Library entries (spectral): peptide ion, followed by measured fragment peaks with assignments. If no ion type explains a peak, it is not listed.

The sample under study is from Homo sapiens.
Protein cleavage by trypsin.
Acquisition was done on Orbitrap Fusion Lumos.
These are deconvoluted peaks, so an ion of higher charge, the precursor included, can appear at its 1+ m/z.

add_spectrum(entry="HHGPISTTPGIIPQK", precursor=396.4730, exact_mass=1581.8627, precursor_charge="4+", peak_list=[(101.071,7,"immonium Q"),(110.071,16,"immonium H"),(129.102,16,"y1-H2O"),(130.086,8,"y1-NH3"),(147.113,16,"y1"),(275.124,27,"b2"),(275.174,12,"y2"),(306.156,16,"b6-H2O++"),(332.149,15,"b3"),(372.226,100,"y3"),(514.288,57,"a5"),(542.283,12,"b5"),(712.351,10,"b7-H2O"),(985.486,10,"b10")])
Est. probability: 99%

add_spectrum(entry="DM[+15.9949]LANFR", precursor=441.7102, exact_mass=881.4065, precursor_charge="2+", peak_list=[(86.096,43,"immonium L/I"),(87.055,6,"immonium N"),(88.039,5,"a1"),(112.087,6,"immonium R-NH3"),(120.081,6,"immonium F"),(158.093,9,"y1-NH3"),(175.119,23,"y1"),(199.072,22,"b2-CH4SO"),(263.071,29,"b2"),(299.172,5,"internal LAN"),(305.161,12,"y2-NH3"),(312.157,6,"b3-CH4SO"),(322.188,8,"y2"),(409.711,4,"parent-CH4SO++"),(419.206,9,"y3-NH3"),(436.232,25,"y3"),(490.241,4,"y4-NH3"),(507.269,88,"y4"),(603.324,5,"y5-NH3"),(620.353,100,"y5")])
Est. probability: 99%

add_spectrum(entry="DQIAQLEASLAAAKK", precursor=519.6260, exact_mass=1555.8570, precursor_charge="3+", peak_list=[(101.071,11,"immonium Q"),(129.102,40,"y1-H2O"),(147.114,12,"y1"),(200.103,45,"internal AQ"),(226.082,15,"b2-H2O"),(227.067,23,"b2-NH3"),(244.094,100,"b2"),(275.209,15,"y2"),(313.188,30,"internal QIA"),(346.247,13,"y3"),(357.181,16,"b3"),(417.285,27,"y4"),(488.320,35,"y5"),(688.442,28,"y7"),(759.475,72,"y8"),(888.518,81,"y9"),(1001.605,77,"y10"),(1111.653,40,"y11-H2O")])
Est. probability: 99%